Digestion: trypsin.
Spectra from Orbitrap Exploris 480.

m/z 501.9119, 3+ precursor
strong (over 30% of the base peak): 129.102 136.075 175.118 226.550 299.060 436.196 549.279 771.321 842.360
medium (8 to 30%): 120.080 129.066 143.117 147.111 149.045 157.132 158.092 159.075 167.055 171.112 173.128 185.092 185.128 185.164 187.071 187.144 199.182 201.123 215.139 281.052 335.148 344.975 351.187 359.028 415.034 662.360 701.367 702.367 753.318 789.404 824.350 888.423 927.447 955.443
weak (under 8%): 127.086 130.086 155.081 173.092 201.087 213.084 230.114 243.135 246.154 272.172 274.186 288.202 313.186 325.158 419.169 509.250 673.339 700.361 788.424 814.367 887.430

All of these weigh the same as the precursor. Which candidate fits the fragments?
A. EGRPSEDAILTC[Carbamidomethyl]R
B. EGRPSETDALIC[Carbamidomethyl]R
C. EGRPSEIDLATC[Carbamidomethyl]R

A, peptide EGRPSEDAILTC[Carbamidomethyl]R. Matched b and y ions per candidate: 9 for A, 3 for B and 4 for C.

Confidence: high, 99%
Interpreted peaks: 549.279 is y4; 771.321 is b7; 436.196 is y3; 175.118 is y1; 842.360 is b8; 753.318 is b7-H2O; 662.360 is y5; 157.132 is int AI-CO; 955.443 is b9; 159.075 is a2; 824.350 is b8-H2O; 187.144 is int LT-CO; 158.092 is y1-NH3; 927.447 is a9; 187.071 is b2; 335.148 is y2; 185.128 is int AI; 185.092 is int PS; 215.139 is int LT; 325.158 is b3-H2O; 509.250 is b5-H2O; 814.367 is a8; 419.169 is y3-NH3